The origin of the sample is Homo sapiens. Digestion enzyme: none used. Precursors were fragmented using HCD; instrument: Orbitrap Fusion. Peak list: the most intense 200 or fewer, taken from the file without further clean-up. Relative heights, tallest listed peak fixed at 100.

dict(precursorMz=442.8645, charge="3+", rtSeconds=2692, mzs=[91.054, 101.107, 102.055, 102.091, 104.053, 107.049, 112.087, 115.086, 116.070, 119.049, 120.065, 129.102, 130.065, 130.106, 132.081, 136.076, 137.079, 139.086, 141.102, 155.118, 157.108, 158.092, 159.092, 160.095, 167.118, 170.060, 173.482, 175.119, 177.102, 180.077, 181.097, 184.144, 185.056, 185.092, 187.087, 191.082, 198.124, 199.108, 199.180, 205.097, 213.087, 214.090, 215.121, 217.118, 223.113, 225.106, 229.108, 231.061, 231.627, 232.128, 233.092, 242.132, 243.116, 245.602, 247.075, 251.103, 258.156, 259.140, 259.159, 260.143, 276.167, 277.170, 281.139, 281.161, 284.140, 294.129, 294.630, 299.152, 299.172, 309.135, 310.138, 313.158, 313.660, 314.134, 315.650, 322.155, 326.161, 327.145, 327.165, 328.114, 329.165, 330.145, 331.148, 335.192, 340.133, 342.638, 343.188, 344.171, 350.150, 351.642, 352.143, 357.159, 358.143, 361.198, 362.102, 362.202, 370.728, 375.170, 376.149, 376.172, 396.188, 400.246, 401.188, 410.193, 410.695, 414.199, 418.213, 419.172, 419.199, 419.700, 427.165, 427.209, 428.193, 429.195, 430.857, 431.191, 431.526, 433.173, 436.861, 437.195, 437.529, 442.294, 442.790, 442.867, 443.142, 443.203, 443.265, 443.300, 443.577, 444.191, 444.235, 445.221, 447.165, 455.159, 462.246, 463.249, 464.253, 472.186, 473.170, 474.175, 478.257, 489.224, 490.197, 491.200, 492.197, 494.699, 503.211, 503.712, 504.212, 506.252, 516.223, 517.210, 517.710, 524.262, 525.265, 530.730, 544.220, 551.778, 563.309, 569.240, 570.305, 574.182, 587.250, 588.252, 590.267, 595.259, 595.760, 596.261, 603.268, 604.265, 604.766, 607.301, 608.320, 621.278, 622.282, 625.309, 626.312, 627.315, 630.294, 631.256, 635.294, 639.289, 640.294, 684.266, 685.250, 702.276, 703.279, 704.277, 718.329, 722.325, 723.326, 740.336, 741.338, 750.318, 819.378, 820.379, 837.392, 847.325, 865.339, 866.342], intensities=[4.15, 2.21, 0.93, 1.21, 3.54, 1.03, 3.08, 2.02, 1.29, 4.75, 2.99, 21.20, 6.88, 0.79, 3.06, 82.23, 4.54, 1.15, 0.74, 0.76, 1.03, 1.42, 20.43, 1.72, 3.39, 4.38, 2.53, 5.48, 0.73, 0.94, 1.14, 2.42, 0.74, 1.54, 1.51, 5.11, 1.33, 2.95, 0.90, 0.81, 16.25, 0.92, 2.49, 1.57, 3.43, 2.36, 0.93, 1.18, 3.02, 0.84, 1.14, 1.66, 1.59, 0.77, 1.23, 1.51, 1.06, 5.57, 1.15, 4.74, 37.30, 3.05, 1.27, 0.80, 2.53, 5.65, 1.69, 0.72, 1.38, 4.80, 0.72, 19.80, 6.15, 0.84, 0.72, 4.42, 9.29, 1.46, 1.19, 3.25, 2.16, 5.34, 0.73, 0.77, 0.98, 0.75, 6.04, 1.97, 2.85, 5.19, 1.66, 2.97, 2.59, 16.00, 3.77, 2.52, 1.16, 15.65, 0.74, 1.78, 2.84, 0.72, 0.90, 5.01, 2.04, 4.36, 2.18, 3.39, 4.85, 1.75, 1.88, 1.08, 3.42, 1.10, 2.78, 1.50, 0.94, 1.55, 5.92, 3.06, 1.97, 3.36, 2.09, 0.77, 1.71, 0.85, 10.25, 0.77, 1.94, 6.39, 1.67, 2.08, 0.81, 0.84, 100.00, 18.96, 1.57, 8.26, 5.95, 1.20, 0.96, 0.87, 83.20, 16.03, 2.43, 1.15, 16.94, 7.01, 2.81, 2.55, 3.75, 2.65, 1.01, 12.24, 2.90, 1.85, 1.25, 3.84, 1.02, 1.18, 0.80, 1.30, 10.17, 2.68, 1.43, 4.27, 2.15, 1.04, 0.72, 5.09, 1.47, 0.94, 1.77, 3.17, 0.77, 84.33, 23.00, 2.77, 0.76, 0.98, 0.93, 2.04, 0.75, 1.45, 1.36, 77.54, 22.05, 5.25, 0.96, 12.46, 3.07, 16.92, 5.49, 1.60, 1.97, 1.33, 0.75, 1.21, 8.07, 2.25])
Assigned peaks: y1+ at 120.065 | y2+ at 276.167 | y3+ at 462.246 | y3++ at 231.627 | y4+ at 625.309 | y4++ at 313.158 | y5+ at 740.336 | y6+ at 837.392 | y6++ at 419.199 | b3+ at 375.170 | b4+ at 490.197 | b4++ at 245.602 | b5+ at 587.250 | b5++ at 294.129 | b6+ at 702.276 | b6++ at 351.642 | b7+ at 865.339 | b7++ at 433.173 | b9++ at 604.265 | y1-H2O+ at 102.055 | y2-H2O+ at 258.156 | y2-NH3+ at 259.140 | y3-H2O+ at 444.235 | y3-NH3+ at 445.221 | y3-NH3++ at 223.113 | y4-H2O+ at 607.301 | y5-H2O+ at 722.325 | y6-H2O+ at 819.378 | y6-H2O++ at 410.193 | b2-H2O+ at 242.132 | b2-NH3+ at 243.116 | b3-H2O+ at 357.159 | b3-NH3+ at 358.143 | b4-H2O+ at 472.186 | b4-NH3+ at 473.170 | b5-H2O+ at 569.240 | b6-H2O+ at 684.266 | b6-NH3+ at 685.250 | b6-H2O++ at 342.638 | b7-H2O+ at 847.325 | b8-H2O++ at 517.210 | b9-H2O++ at 595.259 | a1+ at 101.107 | p-H2O+++ at 436.861 | p+++ at 442.867 | DP-CO internal at 185.092 | DP internal at 213.087 | DD internal at 231.061 | MD internal at 247.075 | YW-CO internal at 322.155 | DDP internal at 328.114 | WR internal at 343.188 | YW internal at 350.150 | MDD internal at 362.102 | PDY internal at 376.149 | DDPD internal at 443.142 | YWR internal at 506.252 | DYWR internal at 621.278 | PDYWR internal at 718.329 | M immonium at 104.053 | R-NH3 immonium at 112.087 | Y immonium at 136.076 | W immonium at 159.092 | Y immonium isotope at 137.079 | W immonium isotope at 160.095 | DP internal isotope at 214.090 | y3++ isotope at 232.128 | y2+ isotope at 277.170 | b5++ isotope at 294.630 | y4++ isotope at 313.660 | b6++ isotope at 352.143 | b3+ isotope at 376.172 | y6-H2O++ isotope at 410.695 | y6++ isotope at 419.700 | p-H2O+++ isotope at 437.195 | p-H2O+++ 2nd isotope at 437.529 | p+++ isotope at 443.203 | y3+ isotope at 463.249 | y3+ 2nd isotope at 464.253 | b4-NH3+ isotope at 474.175 | b4+ isotope at 491.200 | b8-H2O++ isotope at 517.710 | b5+ isotope at 588.252 | b9-H2O++ isotope at 595.760 | b9-H2O++ 2nd isotope at 596.261 | b9++ isotope at 604.766 | DYWR internal isotope at 622.282 | y4+ isotope at 626.312 | y4+ 2nd isotope at 627.315 | b6+ isotope at 703.279 | b6+ 2nd isotope at 704.277 | y5-H2O+ isotope at 723.326 | y5+ isotope at 741.338 | y6-H2O+ isotope at 820.379 | b7+ isotope at 866.342
Proposed peptides:
#1 KMDDPDYWRT	99%
Mods: none
Formula: C58H83N15O19S
Calculated mass: 1325.5710 Da
Precursor mass error: +0.5 ppm
Explained intensity: 75%
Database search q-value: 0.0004
Stretches of unproven order: K1-D3